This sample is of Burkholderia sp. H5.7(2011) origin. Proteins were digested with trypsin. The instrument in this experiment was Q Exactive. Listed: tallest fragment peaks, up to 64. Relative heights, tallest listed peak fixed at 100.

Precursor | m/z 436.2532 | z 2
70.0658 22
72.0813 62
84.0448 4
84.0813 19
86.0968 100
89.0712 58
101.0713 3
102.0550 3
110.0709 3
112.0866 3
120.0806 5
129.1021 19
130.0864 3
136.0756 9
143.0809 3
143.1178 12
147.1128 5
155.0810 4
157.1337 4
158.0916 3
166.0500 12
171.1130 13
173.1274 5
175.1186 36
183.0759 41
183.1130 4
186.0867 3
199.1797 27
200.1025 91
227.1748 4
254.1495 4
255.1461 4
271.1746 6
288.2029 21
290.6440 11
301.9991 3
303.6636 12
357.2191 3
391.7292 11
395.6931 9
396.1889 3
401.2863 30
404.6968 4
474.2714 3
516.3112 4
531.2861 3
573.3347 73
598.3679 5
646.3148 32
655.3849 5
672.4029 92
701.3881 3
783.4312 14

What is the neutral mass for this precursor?
Multiplying (m/z − 1.00728) by 2 gives a neutral mass of 870.492 Da.

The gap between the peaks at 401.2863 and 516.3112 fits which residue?
Peak-to-peak difference 115.0249; matches aspartate (D), residue mass 115.0269.

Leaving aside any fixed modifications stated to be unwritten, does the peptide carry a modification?
No, none to report.

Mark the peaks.
imm(V) 72.0813, imm(Q-17) 84.0448, imm(L/I) 86.0968, imm(Q) 101.0713, imm(R-17) 112.0866, y1-17 158.0916, y1 175.1186, b2-17 183.0759, LI-28 internal 199.1797, b2 200.1025, LI internal 227.1748, a3 271.1746, y2 288.2029, y7-18^2 391.7292, y3 401.2863, y4 516.3112, y5 573.3347, y6 672.4029, y7-17 783.4312

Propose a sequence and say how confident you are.
AQVGDLIR
Confidence: 0.99
Other contenders: none found

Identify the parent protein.
Inclusion body protein (VL15_37215, A0A0J5W9U9, Burkholderia cepacia), residues 60 to 67 (not unique: other genes encoding it, 4).